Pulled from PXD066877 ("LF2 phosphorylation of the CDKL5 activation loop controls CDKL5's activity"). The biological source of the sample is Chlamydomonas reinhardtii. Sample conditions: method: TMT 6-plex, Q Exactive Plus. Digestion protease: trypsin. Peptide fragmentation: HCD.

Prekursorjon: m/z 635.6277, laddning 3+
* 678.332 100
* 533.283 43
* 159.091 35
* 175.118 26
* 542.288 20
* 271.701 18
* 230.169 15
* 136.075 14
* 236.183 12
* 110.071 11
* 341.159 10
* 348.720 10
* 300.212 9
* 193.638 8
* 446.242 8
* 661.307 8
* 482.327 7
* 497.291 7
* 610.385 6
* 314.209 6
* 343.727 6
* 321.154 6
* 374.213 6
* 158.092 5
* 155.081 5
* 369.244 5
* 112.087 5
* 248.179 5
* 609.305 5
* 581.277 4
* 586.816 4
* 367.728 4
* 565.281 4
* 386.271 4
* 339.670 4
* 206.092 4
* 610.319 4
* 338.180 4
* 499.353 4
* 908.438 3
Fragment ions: 175.118 y1, 338.180 y2, 581.277 y4, 678.332 y5, 339.670 y5^2, 386.271 b1, 193.638 b1^2, 499.353 b2, 314.209 b3^2, 158.092 y1-17, 321.154 y2-17, 661.307 y5-17, 482.327 b2-17, 610.385 b3-17, 348.720 b4-98^2, 565.281 b9-98^2, 155.081 int(PG), 341.159 int(PGW), 112.087 imm R-17, 136.075 imm Y, 159.091 imm W, 230.169 tag ion
Leading candidate: [+229.1629]-RIQS[+79.9663]M[+15.9949]GGGDPGWYR
Probability correct: 99%
Other contenders: none found
Calculated mass: 1903.8603 Da | Mass error: +0.5 ppm | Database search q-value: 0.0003 | Protein's organism: Chlamydomonas reinhardtii | Residues the ladder does not order: S4-D9, G11-W12